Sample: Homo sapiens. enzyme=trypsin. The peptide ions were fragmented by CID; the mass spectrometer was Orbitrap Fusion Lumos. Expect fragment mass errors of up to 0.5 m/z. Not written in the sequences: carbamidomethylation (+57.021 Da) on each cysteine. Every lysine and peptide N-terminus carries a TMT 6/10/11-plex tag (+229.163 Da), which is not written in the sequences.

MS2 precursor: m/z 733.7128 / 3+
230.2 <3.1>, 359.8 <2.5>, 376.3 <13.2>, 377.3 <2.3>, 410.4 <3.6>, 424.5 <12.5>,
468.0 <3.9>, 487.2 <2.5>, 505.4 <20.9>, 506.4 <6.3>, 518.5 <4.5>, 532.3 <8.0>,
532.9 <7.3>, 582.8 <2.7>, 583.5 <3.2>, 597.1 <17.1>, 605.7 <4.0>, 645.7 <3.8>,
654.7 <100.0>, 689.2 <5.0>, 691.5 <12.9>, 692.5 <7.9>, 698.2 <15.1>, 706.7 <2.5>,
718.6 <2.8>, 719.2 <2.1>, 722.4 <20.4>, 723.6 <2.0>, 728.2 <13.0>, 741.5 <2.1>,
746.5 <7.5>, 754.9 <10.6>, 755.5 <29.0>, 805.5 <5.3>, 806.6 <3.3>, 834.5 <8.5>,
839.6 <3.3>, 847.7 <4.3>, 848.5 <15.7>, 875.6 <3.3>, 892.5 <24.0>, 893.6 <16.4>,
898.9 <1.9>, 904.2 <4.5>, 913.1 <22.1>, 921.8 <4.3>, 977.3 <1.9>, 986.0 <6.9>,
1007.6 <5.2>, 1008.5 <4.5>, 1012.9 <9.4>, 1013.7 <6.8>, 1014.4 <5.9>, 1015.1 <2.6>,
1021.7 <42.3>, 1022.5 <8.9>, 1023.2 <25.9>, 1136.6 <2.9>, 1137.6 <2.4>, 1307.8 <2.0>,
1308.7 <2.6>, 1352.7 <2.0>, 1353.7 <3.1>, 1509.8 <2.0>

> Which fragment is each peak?
| m/z | ion |
|---|---|
| 376.3 | y(1) |
| 505.4 | y(2) |
| 691.5 | y(3) |
| 805.5 | y(4) |
| 892.5 | y(5) |
| 1007.6 | y(6) |
| 1136.6 | y(7) |
| 1352.7 | y(9) |
| 741.5 | y(10)(2+) |
| 718.6 | b(2) |
| 359.8 | b(2)(2+) |
| 424.5 | b(3)(2+) |
| 468.0 | b(4)(2+) |
| 532.3 | b(5)(2+) |
| 597.1 | b(6)(2+) |
| 1307.8 | b(7) |
| 654.7 | b(7)(2+) |
| 698.2 | b(8)(2+) |
| 754.9 | b(9)(2+) |
| 487.2 | y(2)-H2O |
| 875.6 | y(5)-NH3 |
| 377.3 | y(1) isotope |
| 506.4 | y(2) isotope |
| 806.6 | y(4) isotope |
| 893.6 | y(5) isotope |
| 1137.6 | y(7) isotope |

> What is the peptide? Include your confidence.
KMESEEDSNWEK, very high, 99%

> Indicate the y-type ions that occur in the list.
y1, y2, y3, y4, y5, y6, y7, y9 and y10.

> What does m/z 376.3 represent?
The peak at m/z 376.3 belongs to y(1), i.e. the last residue (K), charge 1+.

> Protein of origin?
Golgi phosphoprotein 3-like (GOLPH3L, Q9H4A5), residues 20 to 31.